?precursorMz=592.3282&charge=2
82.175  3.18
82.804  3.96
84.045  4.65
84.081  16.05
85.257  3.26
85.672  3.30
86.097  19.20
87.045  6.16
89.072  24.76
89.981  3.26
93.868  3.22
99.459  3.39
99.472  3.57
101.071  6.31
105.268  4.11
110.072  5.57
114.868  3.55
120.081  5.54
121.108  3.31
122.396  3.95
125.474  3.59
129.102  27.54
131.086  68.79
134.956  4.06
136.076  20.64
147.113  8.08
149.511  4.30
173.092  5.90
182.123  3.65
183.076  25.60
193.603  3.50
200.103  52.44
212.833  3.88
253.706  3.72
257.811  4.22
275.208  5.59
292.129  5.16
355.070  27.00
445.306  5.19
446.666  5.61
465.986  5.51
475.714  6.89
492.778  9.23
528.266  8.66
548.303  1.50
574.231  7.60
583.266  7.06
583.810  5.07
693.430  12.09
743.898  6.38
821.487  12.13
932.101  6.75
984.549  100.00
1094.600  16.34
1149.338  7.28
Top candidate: AQYQFTGIKK
Reliability: almost certain
Elemental formula: C55H86N14O15 | Theoretical neutral mass: 1182.6397 Da | Explained intensity: 57% | Bonds covered: 6 of 9 | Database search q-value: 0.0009 | From protein: ATP synthase F(0) complex subunit k, mitochondrial (ATP5MK, Q96IX5) | Species: Homo sapiens | Order not fixed by the main ion series: A1-Q2, F5-T6, G7-I8
What each peak is:
84.045,immonium Q-NH3
84.081,immonium K-NH3
86.097,immonium L/I
101.071,immonium Q
120.081,immonium F
129.102,y1-H2O
136.076,immonium Y
147.113,y1
183.076,b2-NH3
200.103,b2
275.208,y2
292.129,int. QY
445.306,y4
492.778,y8 2+
548.303,y9-NH3 2+
583.810,precursor-NH3 2+
693.430,y6
821.487,y7
984.549,y8
1094.600,y9-H2O

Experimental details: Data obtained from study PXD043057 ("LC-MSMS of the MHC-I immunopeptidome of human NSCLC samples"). The sample under study is from Homo sapiens. Sample details: material: lung tumor tissue; clinical group: non-small cell lung carcinoma; extract: MHC class I immunoprecipitation (W6/32), eluted peptides. The analysis was done without digesting the sample with a protease. Measured on orbitrap.